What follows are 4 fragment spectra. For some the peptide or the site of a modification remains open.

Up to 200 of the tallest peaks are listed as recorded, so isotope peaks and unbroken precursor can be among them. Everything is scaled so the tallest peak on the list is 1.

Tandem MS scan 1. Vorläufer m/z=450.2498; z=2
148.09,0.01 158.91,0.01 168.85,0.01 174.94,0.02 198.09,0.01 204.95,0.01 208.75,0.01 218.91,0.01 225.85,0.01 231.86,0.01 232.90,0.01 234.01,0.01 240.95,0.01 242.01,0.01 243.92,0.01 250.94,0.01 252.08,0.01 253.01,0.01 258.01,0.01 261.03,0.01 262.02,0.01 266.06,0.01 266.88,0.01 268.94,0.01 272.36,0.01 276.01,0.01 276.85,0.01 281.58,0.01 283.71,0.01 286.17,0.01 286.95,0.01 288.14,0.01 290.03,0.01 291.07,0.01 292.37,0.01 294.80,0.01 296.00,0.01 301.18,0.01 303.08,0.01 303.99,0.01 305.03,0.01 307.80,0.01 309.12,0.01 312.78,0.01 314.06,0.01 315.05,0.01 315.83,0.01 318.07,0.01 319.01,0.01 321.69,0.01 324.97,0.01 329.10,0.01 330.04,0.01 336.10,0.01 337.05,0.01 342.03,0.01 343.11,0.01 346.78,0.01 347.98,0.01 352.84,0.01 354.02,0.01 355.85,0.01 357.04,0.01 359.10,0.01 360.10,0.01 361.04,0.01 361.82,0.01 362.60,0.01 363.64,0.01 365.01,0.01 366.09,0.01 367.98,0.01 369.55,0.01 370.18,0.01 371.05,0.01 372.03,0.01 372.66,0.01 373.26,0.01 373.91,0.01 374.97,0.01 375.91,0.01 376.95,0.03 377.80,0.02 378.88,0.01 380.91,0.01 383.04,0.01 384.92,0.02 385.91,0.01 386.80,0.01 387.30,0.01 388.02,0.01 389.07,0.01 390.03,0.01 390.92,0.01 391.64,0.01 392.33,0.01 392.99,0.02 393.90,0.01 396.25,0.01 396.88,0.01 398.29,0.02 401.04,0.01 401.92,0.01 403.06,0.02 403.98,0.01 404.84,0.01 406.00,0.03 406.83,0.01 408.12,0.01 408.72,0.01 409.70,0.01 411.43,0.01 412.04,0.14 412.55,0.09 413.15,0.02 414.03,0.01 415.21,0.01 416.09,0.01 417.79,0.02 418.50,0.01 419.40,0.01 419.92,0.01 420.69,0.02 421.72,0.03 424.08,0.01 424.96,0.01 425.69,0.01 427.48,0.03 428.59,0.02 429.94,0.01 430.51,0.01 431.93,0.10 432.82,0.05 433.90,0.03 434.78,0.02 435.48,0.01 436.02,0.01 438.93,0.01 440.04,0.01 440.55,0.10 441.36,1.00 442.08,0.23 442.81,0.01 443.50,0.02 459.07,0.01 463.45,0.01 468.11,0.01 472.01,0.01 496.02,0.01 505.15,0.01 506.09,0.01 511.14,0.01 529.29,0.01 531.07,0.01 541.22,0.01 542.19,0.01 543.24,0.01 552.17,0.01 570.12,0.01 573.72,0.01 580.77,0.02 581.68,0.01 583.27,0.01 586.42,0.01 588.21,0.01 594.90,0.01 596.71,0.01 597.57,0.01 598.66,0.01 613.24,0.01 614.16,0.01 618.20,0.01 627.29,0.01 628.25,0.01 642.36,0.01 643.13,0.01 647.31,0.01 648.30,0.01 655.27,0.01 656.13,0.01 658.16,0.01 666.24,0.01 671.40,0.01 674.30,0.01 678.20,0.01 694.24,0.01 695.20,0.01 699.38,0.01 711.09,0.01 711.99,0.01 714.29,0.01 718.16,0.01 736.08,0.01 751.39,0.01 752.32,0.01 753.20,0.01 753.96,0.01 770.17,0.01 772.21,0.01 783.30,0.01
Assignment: QELPREK 0.30; else another sequence or form 0.70
Precursor neutral mass: 898.485 Da
Peak identities: 431.93: y3, 441.36: precursor-H2O++, 442.08: precursor-NH3++

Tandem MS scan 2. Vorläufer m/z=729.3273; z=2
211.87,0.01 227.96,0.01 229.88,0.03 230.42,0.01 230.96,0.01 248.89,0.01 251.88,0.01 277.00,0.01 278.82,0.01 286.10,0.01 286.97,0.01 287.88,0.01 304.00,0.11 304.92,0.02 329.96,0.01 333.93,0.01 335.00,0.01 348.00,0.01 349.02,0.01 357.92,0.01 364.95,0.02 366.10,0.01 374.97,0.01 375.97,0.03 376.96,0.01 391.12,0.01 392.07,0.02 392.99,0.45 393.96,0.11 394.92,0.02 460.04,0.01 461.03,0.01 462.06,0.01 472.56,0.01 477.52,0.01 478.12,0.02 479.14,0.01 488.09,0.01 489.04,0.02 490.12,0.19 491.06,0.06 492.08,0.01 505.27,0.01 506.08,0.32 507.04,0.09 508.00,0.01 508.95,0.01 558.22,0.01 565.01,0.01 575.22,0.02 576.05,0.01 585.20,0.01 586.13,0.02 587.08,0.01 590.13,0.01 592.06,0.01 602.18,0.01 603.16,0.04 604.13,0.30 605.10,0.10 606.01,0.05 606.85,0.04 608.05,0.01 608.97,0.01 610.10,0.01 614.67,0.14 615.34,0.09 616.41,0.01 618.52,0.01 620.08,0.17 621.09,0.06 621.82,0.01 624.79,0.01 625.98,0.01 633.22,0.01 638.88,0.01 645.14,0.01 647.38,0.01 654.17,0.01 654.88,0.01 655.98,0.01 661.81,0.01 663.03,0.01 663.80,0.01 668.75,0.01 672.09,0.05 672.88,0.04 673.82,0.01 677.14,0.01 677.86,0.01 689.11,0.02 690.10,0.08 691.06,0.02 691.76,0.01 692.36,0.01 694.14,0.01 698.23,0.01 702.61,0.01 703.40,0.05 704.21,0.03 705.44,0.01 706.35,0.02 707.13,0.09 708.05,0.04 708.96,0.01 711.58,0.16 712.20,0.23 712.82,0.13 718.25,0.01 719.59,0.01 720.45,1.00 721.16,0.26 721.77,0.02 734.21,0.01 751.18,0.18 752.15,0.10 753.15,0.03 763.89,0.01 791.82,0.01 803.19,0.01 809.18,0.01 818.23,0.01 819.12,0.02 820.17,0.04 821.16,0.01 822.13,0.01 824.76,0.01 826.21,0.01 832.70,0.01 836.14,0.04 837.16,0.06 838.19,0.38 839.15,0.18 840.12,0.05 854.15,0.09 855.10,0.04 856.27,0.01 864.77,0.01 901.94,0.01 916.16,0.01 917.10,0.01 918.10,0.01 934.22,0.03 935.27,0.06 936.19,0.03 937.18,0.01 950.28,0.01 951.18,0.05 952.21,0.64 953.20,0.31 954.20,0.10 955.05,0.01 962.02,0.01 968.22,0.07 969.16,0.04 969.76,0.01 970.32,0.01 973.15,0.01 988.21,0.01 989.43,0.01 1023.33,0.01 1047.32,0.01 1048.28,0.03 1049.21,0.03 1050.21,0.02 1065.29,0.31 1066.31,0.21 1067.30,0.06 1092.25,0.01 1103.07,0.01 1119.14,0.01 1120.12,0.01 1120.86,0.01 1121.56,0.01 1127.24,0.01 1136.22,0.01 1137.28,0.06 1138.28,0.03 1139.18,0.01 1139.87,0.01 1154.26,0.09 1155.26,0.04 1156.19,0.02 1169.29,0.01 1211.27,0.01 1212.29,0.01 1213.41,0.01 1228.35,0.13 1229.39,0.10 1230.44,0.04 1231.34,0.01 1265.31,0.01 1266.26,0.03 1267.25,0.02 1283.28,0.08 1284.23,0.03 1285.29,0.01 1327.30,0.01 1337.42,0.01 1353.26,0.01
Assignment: NDYLNSFNWER 0.99
Bonds covered: 9 of 10
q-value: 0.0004
Precursor neutral mass: 1456.640 Da
Peak identities: 229.88: b2, 304.00: y2, 364.95: a3, 375.97: b3-NH3, 376.96: b3-NH3 isotope, 392.99: b3, 393.96: b3 isotope, 478.12: a4, 489.04: b4-NH3, 490.12: y3, 491.06: y3 isotope, 506.08: b4, 507.04: b4 isotope, 603.16: b5-NH3, 604.13: y4, 605.10: y4 isotope, 614.67: y9++, 620.08: b5, 621.09: b5 isotope, 689.11: b6-H2O, 690.10: b6-NH3, 691.06: b6-NH3 isotope, 707.13: b6, 708.05: b6 isotope, 720.45: precursor-H2O++, 721.16: precursor-NH3++, 751.18: y5, 752.15: y5 isotope, 820.17: y6-H2O, 821.16: y6-H2O isotope, 836.14: b7-H2O, 837.16: b7-NH3, 838.19: y6, 839.15: y6 isotope, 854.15: b7, 855.10: b7 isotope, 934.22: y7-H2O, 935.27: y7-NH3, 936.19: y7-NH3 isotope, 951.18: b8-NH3, 952.21: y7, 953.20: y7 isotope, 968.22: b8, 969.16: b8 isotope, 1048.28: y8-NH3, 1065.29: y8, 1066.31: y8 isotope, 1137.28: b9-NH3, 1138.28: b9-NH3 isotope, 1154.26: b9, 1155.26: b9 isotope, 1228.35: y9, 1229.39: y9 isotope, 1266.26: b10-NH3, 1267.25: b10-NH3 isotope, 1283.28: b10, 1284.23: b10 isotope

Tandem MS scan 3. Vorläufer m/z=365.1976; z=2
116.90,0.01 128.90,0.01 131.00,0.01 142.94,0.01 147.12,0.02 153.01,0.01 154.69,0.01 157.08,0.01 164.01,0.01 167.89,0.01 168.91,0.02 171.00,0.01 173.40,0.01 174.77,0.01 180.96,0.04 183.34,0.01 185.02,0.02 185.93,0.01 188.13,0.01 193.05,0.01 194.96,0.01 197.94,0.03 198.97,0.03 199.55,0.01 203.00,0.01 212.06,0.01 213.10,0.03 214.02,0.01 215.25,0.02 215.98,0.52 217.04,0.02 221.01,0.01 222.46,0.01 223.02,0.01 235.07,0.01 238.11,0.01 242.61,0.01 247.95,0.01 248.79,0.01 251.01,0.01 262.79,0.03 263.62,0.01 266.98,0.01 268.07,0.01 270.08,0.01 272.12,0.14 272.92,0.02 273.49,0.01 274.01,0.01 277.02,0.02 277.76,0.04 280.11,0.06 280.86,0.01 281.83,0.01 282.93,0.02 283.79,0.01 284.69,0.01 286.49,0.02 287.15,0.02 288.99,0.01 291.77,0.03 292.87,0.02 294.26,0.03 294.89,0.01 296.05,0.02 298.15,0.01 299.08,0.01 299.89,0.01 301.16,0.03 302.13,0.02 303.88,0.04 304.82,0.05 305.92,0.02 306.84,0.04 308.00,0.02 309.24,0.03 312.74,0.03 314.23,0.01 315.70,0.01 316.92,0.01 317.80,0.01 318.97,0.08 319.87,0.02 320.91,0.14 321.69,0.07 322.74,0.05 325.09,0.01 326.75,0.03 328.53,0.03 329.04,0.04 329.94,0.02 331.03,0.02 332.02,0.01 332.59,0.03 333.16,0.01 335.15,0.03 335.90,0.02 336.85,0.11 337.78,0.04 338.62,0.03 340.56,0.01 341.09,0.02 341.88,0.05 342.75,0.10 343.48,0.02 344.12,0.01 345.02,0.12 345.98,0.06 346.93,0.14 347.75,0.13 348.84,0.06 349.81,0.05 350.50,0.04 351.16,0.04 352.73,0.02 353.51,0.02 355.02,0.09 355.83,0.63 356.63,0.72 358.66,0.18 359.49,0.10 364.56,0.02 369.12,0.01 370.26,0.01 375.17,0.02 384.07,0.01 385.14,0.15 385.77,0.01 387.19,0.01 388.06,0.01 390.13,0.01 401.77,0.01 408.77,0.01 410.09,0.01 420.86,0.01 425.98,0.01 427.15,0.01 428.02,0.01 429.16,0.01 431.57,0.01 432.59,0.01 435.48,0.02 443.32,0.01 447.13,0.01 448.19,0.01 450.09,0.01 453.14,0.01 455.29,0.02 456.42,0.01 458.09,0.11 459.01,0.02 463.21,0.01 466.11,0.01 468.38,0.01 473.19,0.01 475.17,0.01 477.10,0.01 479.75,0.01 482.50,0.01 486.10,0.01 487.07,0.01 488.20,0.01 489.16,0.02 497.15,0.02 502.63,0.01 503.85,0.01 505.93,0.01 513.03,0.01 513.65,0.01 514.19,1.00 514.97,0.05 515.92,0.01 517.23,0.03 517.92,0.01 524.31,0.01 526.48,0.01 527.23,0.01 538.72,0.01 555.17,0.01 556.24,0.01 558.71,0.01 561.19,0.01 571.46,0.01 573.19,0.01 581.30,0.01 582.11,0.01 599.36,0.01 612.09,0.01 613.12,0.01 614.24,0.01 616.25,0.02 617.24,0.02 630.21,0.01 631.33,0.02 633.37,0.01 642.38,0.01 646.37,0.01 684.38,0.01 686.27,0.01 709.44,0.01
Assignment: PSSVSPR 0.30; else SGALERP 0.10; else another sequence or form 0.60
Another sequence also explains some of the peaks.
Precursor neutral mass: 728.381 Da
Peak identities, assuming the first: 185.02: b2, 272.12: b3 or y2, 356.63: precursor-H2O++, 458.09: b5 or y4

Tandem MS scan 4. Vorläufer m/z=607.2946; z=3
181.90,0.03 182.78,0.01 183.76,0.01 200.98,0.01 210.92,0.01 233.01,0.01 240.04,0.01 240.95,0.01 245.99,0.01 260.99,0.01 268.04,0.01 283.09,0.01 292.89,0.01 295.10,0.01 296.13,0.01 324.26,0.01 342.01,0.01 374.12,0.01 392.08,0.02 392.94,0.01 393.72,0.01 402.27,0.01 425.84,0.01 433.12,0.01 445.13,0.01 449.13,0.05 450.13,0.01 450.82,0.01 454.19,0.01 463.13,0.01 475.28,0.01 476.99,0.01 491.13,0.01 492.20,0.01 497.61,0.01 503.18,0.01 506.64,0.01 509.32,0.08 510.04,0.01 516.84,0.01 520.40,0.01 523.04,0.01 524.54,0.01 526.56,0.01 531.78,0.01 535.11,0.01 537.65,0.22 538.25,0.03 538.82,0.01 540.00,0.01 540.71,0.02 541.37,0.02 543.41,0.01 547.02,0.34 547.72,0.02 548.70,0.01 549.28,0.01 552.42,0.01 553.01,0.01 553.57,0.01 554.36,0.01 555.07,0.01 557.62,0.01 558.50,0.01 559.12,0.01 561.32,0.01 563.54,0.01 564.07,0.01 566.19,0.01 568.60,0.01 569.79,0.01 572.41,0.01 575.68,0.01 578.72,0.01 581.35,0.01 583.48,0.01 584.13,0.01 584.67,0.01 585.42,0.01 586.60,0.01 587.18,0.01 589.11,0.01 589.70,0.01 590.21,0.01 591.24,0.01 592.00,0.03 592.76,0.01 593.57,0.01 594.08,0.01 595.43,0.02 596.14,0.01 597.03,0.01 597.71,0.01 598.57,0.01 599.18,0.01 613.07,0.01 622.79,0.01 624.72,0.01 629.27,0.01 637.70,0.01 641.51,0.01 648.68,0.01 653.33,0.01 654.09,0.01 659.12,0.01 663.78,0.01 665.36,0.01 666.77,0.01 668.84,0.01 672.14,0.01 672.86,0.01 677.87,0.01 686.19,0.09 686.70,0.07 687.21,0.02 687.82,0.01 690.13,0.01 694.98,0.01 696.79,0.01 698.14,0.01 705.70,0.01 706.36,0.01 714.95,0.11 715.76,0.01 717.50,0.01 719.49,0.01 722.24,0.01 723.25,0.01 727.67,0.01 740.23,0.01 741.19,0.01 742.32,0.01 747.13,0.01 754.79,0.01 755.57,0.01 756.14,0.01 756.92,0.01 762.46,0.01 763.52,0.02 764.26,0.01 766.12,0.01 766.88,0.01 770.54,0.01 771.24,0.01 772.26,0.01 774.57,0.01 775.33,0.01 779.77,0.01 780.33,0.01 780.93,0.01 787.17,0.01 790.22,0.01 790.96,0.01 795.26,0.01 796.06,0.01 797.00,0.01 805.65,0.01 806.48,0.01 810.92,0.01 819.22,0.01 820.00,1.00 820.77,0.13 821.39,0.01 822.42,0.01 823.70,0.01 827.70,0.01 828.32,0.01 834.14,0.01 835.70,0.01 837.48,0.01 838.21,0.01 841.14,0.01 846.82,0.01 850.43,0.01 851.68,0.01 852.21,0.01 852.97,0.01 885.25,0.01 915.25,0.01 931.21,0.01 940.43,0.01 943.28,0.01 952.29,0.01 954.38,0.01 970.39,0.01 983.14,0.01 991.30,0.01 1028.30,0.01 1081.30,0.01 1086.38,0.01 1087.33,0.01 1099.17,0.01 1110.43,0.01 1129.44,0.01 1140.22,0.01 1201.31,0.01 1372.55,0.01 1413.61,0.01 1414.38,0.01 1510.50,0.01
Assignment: KPDVSHGEMVSGFGPIY 0.90
Bonds covered: 5 of 16
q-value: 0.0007
Precursor neutral mass: 1818.862 Da
Peak identities: 181.90: y1, 392.08: y3, 392.94: y3 isotope, 449.13: y4, 450.13: y4 isotope, 540.71: b10++, 547.02: b16+++, 686.19: b13++, 714.95: b14++, 763.52: b15++, 820.00: b16++

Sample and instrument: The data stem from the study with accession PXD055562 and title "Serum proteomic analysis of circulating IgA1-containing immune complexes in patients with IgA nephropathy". Organism(s): Homo sapiens. Protease used: trypsin. Data were collected on LTQ Orbitrap Velos. The fragment scans are low resolution (about ±0.5 m/z).